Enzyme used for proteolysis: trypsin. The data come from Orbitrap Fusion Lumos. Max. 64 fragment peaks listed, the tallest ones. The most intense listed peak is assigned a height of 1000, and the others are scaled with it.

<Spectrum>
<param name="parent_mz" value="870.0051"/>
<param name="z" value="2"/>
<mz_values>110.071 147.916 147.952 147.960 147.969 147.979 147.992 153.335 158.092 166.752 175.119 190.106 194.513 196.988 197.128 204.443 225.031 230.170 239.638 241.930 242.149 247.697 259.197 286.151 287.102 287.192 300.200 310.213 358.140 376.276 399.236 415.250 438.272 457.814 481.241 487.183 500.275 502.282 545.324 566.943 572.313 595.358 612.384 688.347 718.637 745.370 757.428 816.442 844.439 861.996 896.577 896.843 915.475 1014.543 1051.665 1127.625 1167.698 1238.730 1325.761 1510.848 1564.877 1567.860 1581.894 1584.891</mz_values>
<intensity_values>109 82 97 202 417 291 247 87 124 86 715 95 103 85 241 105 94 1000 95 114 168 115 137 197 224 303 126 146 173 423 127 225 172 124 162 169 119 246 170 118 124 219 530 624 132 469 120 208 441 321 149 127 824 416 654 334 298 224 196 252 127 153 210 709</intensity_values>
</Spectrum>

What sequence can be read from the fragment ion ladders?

The precursor at m/z 870.0051, charge 2+, has a neutral mass of 1737.996 Da.

Reading the y ions from the C-terminus, with water plus a proton (19.018) as the start:
y1 175.119: +156.101 = R
y? 612.384: +437.265 = an unread stretch
y? 1051.665: +439.281 = an unread stretch
Remainder from the last y ion to MH+: 687.34 = an unread stretch

The b series goes from the N-terminus, and its starting value is a proton (1.007):
b1 287.192: +286.185 = G with the terminal +229.16
b2 415.250: +128.058 = Q
b3 502.282: +87.032 = S
b? 688.347: +186.065 = a gap that fits W, or A + D, or E + G (order open)
b? 745.370: +57.023 = G
b? 844.439: +99.069 = V
b? 915.475: +71.036 = A
b? 1014.543: +99.068 = V
b? 1127.625: +113.082 = L/I
b? 1564.877: +437.252 = an unread stretch
From the last b ion to the whole peptide (MH+, less water): 156.12 = R

Sequence with mass gaps: [TMT6plex]-GQS[gap 186.065]GVAVL[gap 437.252]R. I and L are not distinguished.

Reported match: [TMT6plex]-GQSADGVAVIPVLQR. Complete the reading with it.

186.065 = AD (calculated 186.064)
437.252 = PVLQ (calculated 437.264)
Calculated mass 1737.994 Da; observed 1737.996 Da.

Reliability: very strong
Annotated peaks:
m/z 175.119: y1
m/z 612.384: y5
m/z 1051.665: y10
m/z 287.192: b1
m/z 415.250: b2
m/z 502.282: b3
m/z 688.347: b5
m/z 745.370: b6
m/z 844.439: b7
m/z 915.475: b8
m/z 1014.543: b9
m/z 1127.625: b10
m/z 1564.877: b14
m/z 158.092: y1-NH3
m/z 286.151: y2-NH3
m/z 399.236: y3-NH3
m/z 595.358: y5-NH3
m/z 259.197: a1
m/z 816.442: a7
m/z 197.128: int. PV
m/z 242.149: int. LQ
m/z 310.213: int. VIP
m/z 438.272: int. PVLQ
m/z 230.170: intact tag